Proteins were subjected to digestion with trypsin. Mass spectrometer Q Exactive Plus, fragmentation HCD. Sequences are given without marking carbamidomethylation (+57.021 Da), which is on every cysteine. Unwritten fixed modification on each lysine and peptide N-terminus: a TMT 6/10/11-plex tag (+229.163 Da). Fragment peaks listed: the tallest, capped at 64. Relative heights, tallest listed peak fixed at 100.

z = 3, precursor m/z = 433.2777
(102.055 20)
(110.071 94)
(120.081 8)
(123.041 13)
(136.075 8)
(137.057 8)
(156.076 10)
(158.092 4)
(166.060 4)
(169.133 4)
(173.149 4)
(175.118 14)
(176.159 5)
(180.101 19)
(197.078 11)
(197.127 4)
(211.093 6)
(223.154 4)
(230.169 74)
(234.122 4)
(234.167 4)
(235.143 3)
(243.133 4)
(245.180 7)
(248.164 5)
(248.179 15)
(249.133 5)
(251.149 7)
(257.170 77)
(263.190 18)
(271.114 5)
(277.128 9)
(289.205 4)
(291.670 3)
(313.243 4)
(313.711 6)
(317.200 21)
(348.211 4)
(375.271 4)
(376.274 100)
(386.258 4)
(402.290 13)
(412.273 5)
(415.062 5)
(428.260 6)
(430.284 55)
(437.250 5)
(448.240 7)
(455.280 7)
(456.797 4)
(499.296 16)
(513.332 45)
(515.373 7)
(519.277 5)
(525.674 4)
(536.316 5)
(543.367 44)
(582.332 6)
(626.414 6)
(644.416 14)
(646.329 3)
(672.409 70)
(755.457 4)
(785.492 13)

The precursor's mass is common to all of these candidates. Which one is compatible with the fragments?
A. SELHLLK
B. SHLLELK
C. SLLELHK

Answer: C
b and y ion matches: 3 for A, 3 for B and 11 for C.

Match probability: 99%
Peak identities:
102.055 → imm(E)
110.071 → imm(H)
223.154 → int LH-28
230.169 → tag ion
243.133 → int LE
251.149 → int LH
257.170 → y2(2+)
289.205 → a1
313.711 → y3(2+)
317.200 → b1
376.274 → y1
402.290 → a2
412.273 → b2-18
430.284 → b2
513.332 → y2
515.373 → a3
543.367 → b3
626.414 → y3
644.416 → a4
672.409 → b4
755.457 → y4
785.492 → b5